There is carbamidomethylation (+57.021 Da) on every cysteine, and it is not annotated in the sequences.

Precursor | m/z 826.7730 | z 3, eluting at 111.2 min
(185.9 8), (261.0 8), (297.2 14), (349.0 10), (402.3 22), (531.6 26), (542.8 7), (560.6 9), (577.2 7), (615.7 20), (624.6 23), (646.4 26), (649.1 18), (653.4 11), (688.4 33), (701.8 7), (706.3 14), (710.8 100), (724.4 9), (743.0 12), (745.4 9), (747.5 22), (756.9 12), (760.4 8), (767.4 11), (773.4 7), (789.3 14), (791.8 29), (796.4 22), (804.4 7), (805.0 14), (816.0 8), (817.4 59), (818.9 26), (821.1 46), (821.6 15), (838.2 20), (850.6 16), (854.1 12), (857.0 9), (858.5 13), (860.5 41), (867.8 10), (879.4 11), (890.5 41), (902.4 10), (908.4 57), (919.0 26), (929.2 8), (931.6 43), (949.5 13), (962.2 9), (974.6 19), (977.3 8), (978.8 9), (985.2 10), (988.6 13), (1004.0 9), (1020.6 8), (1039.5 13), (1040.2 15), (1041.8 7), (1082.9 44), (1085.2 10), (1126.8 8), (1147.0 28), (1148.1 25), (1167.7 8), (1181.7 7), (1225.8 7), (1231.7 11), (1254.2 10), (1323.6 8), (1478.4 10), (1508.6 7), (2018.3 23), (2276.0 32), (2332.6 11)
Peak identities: {"b2+": 185.9, "b3-H2O+": 297.2, "y4+": 402.3, "y5+": 531.6, "b10-H2O++": 542.8, "b11++ or y12-H2O++": 615.7, "y12++": 624.6, "y6+": 646.4, "y13++": 688.4, "y14++": 745.4, "y7+": 747.5, "y15++": 789.3, "prec-H2O+++": 821.1, "b8+": 902.4, "b17-H2O++ or b17-NH3++": 908.4, "b18++": 974.6, "b19++": 1039.5, "y20++": 1082.9, "y21++": 1147.0, "y12-NH3+": 1231.7}
Proposed sequence: GKEPDLYVSLKPGFEATDELAAK
Estimated confidence: confident
Molecular formula: C112H176N26O37 | Theoretical neutral mass: 2477.2690 Da | Error: +11.4 ppm | Matched intensity: 32% | Backbone bonds with an ion: 10 of 22 | Observed mass: 2477.297 Da

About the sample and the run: The sample is from Desulfonema magnum str. Montpellier. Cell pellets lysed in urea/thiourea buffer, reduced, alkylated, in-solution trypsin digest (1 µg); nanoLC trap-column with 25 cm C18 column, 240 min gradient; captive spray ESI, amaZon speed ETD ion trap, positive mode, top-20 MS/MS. Conditions of this sample: material: cells; medium: propionate; extract: whole-cell lysate, in-solution tryptic digest (shotgun). Digestion enzyme: trypsin. Spectrometer: Bruker Daltonics amaZon series. The fragment scans are low resolution (about ±0.5 m/z).